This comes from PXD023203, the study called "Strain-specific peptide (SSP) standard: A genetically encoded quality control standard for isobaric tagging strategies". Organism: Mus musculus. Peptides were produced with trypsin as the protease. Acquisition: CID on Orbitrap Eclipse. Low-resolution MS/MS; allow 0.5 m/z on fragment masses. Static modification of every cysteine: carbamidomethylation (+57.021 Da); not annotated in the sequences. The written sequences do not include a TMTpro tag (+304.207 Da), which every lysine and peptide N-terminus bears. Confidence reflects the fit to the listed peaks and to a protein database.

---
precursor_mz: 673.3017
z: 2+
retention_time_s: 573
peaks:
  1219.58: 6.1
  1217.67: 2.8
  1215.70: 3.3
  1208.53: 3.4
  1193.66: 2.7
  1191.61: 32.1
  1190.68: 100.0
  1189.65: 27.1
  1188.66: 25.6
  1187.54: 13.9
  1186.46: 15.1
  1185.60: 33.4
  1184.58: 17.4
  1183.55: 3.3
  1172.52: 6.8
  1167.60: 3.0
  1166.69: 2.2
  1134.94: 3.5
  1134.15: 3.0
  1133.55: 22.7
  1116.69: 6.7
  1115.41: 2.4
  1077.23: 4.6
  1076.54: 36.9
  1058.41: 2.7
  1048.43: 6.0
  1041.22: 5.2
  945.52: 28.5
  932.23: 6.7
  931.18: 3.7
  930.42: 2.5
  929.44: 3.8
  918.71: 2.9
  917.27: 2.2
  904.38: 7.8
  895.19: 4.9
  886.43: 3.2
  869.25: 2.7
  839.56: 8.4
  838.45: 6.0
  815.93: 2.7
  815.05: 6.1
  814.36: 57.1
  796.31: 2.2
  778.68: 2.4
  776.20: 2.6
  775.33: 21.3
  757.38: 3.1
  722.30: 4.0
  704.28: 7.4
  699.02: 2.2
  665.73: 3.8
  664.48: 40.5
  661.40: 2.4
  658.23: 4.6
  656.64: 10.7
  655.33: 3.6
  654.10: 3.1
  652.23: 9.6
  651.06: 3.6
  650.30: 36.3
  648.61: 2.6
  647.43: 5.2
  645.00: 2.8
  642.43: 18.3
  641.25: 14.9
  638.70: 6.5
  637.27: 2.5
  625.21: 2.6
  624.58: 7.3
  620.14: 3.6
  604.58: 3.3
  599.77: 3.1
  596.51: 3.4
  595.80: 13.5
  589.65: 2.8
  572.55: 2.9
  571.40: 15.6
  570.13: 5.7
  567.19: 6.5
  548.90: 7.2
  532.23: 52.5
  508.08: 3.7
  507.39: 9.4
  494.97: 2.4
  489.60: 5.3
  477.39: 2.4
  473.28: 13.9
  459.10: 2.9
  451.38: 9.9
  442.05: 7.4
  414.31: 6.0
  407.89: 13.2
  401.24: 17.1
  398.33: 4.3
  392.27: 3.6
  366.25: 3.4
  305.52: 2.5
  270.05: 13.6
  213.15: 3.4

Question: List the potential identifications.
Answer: HEAGDMMGGH, probability 99%

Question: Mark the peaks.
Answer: 1190.68 = b9, 814.36 = b5, 532.23 = y5, 664.48 = parent-H2O²⁺, 1076.54 = b7, 1191.61 = b9 iso1, 945.52 = b6, 1133.55 = b8, 775.33 = y8, 642.43 = b3, 401.24 = y4, 571.40 = b2, 473.28 = b6²⁺, 270.05 = y3, 595.80 = b9²⁺, 407.89 = b5²⁺, 904.38 = y9, 704.28 = y7, 1172.52 = b9-H2O, 414.31 = a1, 213.15 = y2, 886.43 = y9-H2O, 757.38 = y8-H2O, 572.55 = b2 iso1, 776.20 = y8 iso1

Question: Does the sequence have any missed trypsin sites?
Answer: It has none.